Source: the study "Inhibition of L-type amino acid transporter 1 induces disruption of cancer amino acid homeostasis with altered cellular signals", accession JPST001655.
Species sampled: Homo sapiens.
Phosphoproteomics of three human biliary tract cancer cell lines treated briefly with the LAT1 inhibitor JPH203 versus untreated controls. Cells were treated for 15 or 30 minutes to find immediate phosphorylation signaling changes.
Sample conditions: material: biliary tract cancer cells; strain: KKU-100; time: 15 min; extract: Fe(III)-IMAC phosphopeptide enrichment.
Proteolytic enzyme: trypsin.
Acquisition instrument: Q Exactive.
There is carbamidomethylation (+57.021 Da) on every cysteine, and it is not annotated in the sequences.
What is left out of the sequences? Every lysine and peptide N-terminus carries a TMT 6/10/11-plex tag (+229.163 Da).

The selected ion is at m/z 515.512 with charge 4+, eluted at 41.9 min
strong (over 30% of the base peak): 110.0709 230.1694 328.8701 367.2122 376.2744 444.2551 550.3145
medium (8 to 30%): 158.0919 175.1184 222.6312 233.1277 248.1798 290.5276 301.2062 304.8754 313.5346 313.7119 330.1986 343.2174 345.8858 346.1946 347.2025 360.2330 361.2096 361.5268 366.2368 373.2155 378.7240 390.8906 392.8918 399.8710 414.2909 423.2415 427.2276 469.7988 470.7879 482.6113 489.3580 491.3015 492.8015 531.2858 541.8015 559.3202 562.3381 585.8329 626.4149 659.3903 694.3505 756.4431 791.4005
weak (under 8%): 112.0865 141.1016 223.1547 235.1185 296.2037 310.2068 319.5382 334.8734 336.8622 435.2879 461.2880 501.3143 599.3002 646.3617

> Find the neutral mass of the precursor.
A neutral mass of 2058.019 Da follows from (m/z − 1.00728) × 4.

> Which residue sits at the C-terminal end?
R, arginine.

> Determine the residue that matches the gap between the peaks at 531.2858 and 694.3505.
The spacing comes out at 163.0647. That corresponds to tyrosine (Y), residue mass 163.0633.

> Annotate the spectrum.
m/z 550.31: b6-H3PO4++
m/z 230.17: cleaved tag
m/z 444.26: y4
m/z 399.87: b6+++
m/z 531.29: y5
m/z 175.12: y1
m/z 694.35: y6
m/z 585.83: b7-H3PO4++
m/z 791.40: y7
m/z 492.80: b5-H3PO4++
m/z 347.20: y3
m/z 222.63: y4++
m/z 427.23: y4-NH3
m/z 361.53: b5+++
m/z 158.09: y1-NH3
m/z 435.29: b4-H3PO4++
m/z 599.30: b6++
m/z 112.09: R-NH3 immonium

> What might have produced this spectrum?
RKGS(+79.97)DDAPYSPTAR, 90%

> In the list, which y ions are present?
y1, y3, y4, y5, y6 and y7.

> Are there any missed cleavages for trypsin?
Missed cleavage count: 2; located after R1 and K2.

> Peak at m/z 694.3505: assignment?
The annotation at m/z 694.3505 is y6, which stands for the last 6 residues (YSPTAR), charge 1+.